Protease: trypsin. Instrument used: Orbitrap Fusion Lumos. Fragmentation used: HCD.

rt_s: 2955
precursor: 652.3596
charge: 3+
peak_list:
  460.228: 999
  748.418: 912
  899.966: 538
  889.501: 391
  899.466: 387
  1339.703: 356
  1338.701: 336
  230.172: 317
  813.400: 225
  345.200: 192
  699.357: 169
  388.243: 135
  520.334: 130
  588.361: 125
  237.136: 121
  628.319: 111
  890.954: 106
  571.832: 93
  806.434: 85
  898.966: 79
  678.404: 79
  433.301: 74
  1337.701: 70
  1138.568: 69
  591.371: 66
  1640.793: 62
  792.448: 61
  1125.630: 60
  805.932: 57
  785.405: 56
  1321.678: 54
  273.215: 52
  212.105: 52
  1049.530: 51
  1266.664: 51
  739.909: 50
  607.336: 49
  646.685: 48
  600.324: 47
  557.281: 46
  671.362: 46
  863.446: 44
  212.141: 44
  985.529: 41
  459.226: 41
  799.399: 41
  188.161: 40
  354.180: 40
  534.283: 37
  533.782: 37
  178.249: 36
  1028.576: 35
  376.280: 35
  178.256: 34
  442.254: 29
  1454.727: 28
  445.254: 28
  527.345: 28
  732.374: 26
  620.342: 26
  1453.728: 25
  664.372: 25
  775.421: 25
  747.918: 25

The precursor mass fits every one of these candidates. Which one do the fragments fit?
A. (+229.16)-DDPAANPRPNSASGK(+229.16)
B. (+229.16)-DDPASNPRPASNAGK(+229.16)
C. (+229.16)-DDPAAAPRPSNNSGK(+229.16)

Candidate A: (+229.16)-DDPAANPRPNSASGK(+229.16).

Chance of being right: 0.90
Fragment ions:
b2	460.228
y13++	748.418
y7	889.501
intact tag	230.172
b6	813.400
b1	345.200
b5	699.357
y3	520.334
b4	628.319
y9++	571.832
y14++ iso1	806.434
y5	678.404
y2	433.301
y4	591.371
y6	792.448
y9-NH3	1125.630
y14++	805.932
a6	785.405
internal NP	212.105
b8-NH3	1049.530
y13-NH3++	739.909
internal PAANPR	607.336
p-NH3+++	646.685
a4	600.324
b3	557.281
a5	671.362
internal PAAN	354.180
b8++ iso1	534.283
b8++	533.782
y8-NH3	1028.576
y1	376.280
y7++	445.254
y10-NH3++	620.342
y11++	664.372
y6-NH3	775.421